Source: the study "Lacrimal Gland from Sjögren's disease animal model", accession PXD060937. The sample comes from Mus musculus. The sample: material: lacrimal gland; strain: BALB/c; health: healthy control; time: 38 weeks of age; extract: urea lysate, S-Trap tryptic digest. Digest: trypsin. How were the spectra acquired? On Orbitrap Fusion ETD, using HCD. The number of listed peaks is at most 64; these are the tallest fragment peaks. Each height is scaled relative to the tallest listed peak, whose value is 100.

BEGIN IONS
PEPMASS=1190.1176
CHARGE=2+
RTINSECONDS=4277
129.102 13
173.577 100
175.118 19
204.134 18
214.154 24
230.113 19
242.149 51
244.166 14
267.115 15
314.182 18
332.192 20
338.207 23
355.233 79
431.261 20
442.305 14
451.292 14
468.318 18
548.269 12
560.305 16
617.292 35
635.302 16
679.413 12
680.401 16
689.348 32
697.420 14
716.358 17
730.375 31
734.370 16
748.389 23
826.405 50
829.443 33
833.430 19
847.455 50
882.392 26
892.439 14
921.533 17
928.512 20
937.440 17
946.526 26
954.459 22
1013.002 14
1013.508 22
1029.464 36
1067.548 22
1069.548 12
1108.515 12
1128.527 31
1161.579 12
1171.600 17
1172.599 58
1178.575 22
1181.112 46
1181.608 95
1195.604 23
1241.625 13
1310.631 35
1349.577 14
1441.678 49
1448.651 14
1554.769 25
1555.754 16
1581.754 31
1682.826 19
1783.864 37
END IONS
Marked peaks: y2+ (204.134); y3+ (332.192); y4+ (431.261); y5+ (560.305); y6+ (689.348); y7+ (826.405); y8+ (954.459); y9+ (1067.548); y10+ (1195.604); y11+ (1310.631); y12+ (1441.678); y13+ (1554.769); y14+ (1682.826); y15+ (1783.864); y15++ (892.439); y17++ (1013.002); y18++ (1069.548); b2+ (242.149); b3+ (355.233); b4+ (468.318); b6+ (697.420); y1-H2O+ (129.102); y3-H2O+ (314.182); y8-NH3+ (937.440); y10-NH3+ (1178.575); b3-NH3+ (338.207); b4-NH3+ (451.292); b6-H2O+ (679.413); b6-NH3+ (680.401); b8-NH3+ (921.533); a2+ (214.154); precursor-H2O++ (1181.112); precursor-NH3++ (1181.608); int QT (230.113); y17++ isotope (1013.508)
Match: QLLLQTQLMDQLQHEEVQGK
Confidence in the match: very strong
Not ruled out: none
Mods: none
Error: -2.4 ppm
Matched intensity: 56%
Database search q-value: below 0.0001
Protein: Golgin subfamily A member 2 (Golga2, Q921M4)
Residues: 646-665
Species: Mus musculus
Residues whose order the peaks leave open: Q1-L2, G19-K20